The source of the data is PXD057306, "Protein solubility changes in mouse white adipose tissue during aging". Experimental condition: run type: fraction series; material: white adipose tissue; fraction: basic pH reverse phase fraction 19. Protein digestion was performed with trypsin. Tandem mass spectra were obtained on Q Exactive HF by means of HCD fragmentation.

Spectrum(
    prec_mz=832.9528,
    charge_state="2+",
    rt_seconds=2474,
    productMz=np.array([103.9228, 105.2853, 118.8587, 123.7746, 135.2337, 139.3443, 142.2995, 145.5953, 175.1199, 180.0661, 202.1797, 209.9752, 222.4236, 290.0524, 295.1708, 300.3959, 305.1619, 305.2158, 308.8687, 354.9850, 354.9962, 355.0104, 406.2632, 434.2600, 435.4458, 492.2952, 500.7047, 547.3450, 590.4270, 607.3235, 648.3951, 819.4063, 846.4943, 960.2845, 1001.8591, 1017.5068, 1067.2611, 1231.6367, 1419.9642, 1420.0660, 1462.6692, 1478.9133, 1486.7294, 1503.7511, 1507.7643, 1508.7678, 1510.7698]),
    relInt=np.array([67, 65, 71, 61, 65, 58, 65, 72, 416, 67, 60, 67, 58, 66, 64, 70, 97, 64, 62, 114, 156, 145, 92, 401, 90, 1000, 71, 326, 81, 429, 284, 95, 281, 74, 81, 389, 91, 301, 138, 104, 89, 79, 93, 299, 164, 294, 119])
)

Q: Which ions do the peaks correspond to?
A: 492.2952 is y4, 607.3235 is y5, 175.1199 is y1, 434.2600 is b1, 1017.5068 is y9, 547.3450 is b2, 1231.6367 is y11, 648.3951 is b3, 846.4943 is b5, 305.1619 is y2-NH3, 819.4063 is y7, 406.2632 is a1, 305.2158 is cleaved tag

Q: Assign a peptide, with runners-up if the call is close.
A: [TMTpro]-ELTPTPDDAVFR
Assignment confidence: very high, 99%